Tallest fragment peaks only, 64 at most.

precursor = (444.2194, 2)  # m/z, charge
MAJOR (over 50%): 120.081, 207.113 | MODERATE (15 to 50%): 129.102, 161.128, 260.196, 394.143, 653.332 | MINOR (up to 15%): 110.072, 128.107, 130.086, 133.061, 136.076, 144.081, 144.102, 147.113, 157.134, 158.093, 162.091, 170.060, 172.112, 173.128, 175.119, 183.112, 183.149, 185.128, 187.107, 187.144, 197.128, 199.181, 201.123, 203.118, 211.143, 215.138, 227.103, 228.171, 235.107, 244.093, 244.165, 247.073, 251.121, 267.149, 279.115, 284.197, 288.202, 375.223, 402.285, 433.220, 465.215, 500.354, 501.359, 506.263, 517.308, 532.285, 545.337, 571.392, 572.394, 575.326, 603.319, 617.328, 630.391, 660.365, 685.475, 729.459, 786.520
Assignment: no reliable match
Neutral mass: 886.424 Da

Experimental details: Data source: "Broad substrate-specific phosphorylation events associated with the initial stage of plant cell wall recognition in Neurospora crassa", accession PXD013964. The sample was obtained from Neurospora crassa. Peptides were generated by digestion with trypsin. Instrument | Q Exactive.